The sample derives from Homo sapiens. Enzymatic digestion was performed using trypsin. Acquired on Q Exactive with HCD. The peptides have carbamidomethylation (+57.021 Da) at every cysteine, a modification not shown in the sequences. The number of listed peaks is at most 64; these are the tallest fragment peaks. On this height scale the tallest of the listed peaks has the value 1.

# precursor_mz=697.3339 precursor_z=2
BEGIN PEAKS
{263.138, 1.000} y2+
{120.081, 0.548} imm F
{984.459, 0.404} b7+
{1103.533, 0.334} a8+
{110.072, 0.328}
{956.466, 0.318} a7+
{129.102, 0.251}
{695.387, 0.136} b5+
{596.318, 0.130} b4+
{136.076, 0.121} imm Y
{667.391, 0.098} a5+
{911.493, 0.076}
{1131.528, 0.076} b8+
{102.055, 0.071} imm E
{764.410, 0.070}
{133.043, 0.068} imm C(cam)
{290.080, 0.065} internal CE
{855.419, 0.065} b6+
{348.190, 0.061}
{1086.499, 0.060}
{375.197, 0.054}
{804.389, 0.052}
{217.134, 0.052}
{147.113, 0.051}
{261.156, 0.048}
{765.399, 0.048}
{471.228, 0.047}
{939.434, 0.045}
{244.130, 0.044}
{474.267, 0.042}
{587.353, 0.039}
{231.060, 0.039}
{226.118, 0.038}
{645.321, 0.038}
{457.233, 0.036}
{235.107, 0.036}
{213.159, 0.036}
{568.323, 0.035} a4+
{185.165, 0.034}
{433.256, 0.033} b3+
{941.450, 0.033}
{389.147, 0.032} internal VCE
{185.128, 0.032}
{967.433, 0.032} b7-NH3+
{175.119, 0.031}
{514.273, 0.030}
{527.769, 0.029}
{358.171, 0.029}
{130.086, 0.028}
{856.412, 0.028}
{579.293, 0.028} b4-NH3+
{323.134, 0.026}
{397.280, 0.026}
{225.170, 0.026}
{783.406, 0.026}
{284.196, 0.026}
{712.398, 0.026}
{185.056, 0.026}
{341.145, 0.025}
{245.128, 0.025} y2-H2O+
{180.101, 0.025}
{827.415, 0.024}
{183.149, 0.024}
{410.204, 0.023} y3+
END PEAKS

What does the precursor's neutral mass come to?
Neutral mass: 1392.653 Da; formula: (m/z − 1.00728) × 2.

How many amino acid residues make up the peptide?
Peptide length = 10 residues.

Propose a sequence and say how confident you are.
1) RLYYVCEFPF (prob. 0.99)
Probably mixed in: DDFKGLQHLYALVLVNNK [z=3] - y1+ 147.11, b2+ 231.06, y2+ 261.16, y3+ 375.20, y4+ 474.27, y5+ 587.35, b7+ 804.39, b8+ 941.45